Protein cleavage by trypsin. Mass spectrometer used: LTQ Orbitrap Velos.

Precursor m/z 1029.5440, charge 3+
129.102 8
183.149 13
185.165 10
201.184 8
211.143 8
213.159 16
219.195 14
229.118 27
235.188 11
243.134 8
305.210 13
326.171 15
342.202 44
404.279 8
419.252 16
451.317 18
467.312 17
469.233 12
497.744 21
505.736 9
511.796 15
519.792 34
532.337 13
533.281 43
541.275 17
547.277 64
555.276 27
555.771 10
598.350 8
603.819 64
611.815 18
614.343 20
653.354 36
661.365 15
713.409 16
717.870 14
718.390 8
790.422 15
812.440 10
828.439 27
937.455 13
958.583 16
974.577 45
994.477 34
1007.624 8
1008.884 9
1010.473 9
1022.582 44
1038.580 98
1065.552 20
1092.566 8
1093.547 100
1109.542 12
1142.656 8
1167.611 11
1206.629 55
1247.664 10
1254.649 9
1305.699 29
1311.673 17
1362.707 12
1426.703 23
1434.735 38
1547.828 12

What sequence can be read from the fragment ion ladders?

A neutral mass of 3085.610 Da follows from the precursor at m/z 1029.5440 with charge 3+.

y series | from C-terminus | start H2O + H+ (19.018):
y1 451.317: +432.299 = K(+304.21)
y2 614.343: +163.026 = M(+31.99)
y3 713.409: +99.066 = V
y4 828.439: +115.030 = D
y6 1038.580: +210.141 = a mass that would fit L/I + P
y7 1167.611: +129.031 = E
y8 1254.649: +87.038 = S
y9 1311.673: +57.024 = G
y10 1426.703: +115.030 = D
Last y -> MH+ (whole peptide): 1659.91 = unidentified residues

With a proton (1.007) as the starting point, the b ladder from the N-terminus reads:
b1 419.252: +418.245 = N with the terminal +304.21
b2 532.337: +113.085 = L/I
b4 790.422: +258.085 = a gap consistent with E + E
b5 937.455: +147.033 = M(+15.99)
b6 994.477: +57.022 = G
b7 1093.547: +99.070 = V
b8 1206.629: +113.082 = L/I
b9 1305.699: +99.070 = V
b10 1434.735: +129.036 = E
b11 1547.828: +113.093 = L/I

From b 1547.828, y 1426.703 and the neutral mass: 113.09 = L/I

These singly charged ions give only part of the sequence: (+304.21)-NL<258.085>M(+15.99)GVLVELLDGSE<210.141>DVM(+31.99)K(+304.21). Read L as L or I.

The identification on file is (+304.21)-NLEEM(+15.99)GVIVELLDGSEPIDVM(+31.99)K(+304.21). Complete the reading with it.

258.085 Da is EE, whose residues add up to 258.085.
210.141 Da is PI, whose residues add up to 210.137.
The peptide's calculated mass is 3085.602 Da.

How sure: strong, 90%
Annotated peaks: y1+ = 451.317 | y2+ = 614.343 | y3+ = 713.409 | y4+ = 828.439 | y6+ = 1038.580 | y6++ = 519.792 | y7+ = 1167.611 | y8+ = 1254.649 | y9+ = 1311.673 | y10+ = 1426.703 | b1+ = 419.252 | b2+ = 532.337 | b4+ = 790.422 | b5+ = 937.455 | b6+ = 994.477 | b7+ = 1093.547 | b8+ = 1206.629 | b9+ = 1305.699 | b10+ = 1434.735 | b11+ = 1547.828 | a7+ = 1065.552 | internal PI-CO = 183.149 | internal VI-CO = 185.165 | internal PI = 211.143 | internal VI = 213.159 | internal VE = 229.118 | internal LE = 243.134 | internal PID = 326.171 | internal IVE = 342.202 | tag ion = 305.210